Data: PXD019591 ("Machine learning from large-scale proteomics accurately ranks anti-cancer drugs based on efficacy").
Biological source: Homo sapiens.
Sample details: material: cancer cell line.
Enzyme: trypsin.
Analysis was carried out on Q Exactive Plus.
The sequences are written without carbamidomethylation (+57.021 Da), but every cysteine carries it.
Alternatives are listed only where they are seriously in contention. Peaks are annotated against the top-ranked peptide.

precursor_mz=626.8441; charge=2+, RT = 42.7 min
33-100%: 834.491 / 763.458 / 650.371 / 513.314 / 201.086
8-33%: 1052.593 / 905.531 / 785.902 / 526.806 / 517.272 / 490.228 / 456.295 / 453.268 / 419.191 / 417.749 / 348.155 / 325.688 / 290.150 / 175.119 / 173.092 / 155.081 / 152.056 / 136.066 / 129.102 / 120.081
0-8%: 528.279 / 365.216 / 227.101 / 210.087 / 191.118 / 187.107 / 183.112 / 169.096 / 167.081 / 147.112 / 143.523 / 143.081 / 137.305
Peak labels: [(120.081, "F immonium"), (143.081, "int. AA"), (155.081, "int. GP"), (169.096, "int. PA"), (173.092, "a2+"), (175.119, "y1+"), (201.086, "b2+"), (290.150, "int. FAA"), (325.688, "y6++"), (348.155, "b3+"), (417.749, "y8++"), (419.191, "b4+"), (453.268, "y9++"), (456.295, "y4+"), (490.228, "b5+"), (513.314, "y5+"), (526.806, "y10++"), (650.371, "y6+"), (763.458, "y7+"), (834.491, "y8+"), (905.531, "y9+"), (1052.593, "y10+")]
Top candidate: AEFAALHGPALR [very strong, 99%]
PTMs: none | Formula: C57H89N17O15 | Error: +1.0 ppm | Share of listed intensity explained: 80% | Bonds covered: 8 of 11 | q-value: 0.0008 | Protein's organism: Homo sapiens | Peptide ends: one end was not made by the enzyme